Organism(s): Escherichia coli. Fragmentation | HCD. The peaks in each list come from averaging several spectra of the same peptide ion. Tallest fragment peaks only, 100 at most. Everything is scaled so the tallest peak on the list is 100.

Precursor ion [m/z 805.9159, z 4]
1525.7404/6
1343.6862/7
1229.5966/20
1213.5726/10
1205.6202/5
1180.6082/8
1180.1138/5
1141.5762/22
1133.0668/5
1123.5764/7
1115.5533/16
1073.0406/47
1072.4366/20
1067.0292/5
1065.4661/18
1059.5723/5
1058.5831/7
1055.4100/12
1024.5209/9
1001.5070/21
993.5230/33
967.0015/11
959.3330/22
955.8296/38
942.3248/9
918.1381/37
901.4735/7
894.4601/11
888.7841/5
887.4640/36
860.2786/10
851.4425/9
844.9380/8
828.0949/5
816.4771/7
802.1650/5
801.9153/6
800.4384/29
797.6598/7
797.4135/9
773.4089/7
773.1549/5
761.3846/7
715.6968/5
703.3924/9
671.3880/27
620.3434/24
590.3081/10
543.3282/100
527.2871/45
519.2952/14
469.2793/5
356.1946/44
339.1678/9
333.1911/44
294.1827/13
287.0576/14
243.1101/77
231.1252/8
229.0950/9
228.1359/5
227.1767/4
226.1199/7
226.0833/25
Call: NQLLAEAAKHPDMLTSVRPNGLEDTPQFK
Reliability: secure, 99%
Intensity explained: 45%; Cleavages seen: 15 of 28; Source protein: Multidrug efflux pump subunit AcrB (acrB, P31224); Organism: Escherichia coli; Stretches of unproven order: N1-Q2, T15-D24, P26-Q27, F28-K29
Fragment assignments: 243.1101 b2+ | 1073.0406 y19++ | 356.1946 b3+ | 955.8296 y26+++ | 918.1381 y25+++ | 993.5230 y27+++ | 226.0833 b2-NH3+ | 620.3434 y5+ | 1141.5762 y20++ | 519.2952 y4+ | 294.1827 y2+ | 894.4601 y24+++ | 967.0015 y17++ | 851.4425 y23+++ | 1024.5209 y18++ | 339.1678 b3-NH3+ | 844.9380 y15++ | 761.3846 y20+++ | 1058.5831 b10-H2O+ | 226.1199 int(PQ) | 901.4735 y16++ | 469.2793 b4+ | 1205.6202 y21++ | 715.6968 y19+++ | 1133.0668 y20-NH3++ | 1059.5723 b10-NH3+ | 227.1767 int(LL)